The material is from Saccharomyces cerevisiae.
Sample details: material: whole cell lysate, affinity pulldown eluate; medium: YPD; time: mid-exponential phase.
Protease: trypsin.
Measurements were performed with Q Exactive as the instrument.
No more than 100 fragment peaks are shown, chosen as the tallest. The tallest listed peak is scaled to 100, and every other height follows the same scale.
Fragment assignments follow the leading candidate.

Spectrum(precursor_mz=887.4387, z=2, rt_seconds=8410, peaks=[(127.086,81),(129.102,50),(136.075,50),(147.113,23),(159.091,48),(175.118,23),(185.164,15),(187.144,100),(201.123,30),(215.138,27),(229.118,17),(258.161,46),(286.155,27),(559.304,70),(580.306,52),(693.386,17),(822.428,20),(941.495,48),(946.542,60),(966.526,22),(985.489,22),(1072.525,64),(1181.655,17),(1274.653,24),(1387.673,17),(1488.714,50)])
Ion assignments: 129.102 [y1-H2O+], 136.075 [imm(Y)], 147.113 [y1+], 159.091 [imm(W)], 201.123 [internal SL], 258.161 [a2+], 286.155 [b2+], 580.306 [y5+], 693.386 [y6+], 822.428 [y7+], 985.489 [y8+], 1072.525 [y9+], 1387.673 [y12+], 1488.714 [y13+]
Best match: VWTDSLSYEISFAQK 99%
Calculated monoisotopic mass: 1772.8621 Da | Error: +0.4 ppm | Explained intensity: 51% | Bonds covered: 8 of 14 | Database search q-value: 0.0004 | Neutral mass: 1772.863 Da | Stretches of unproven order: V1-W2, D4-L6, S11-Q14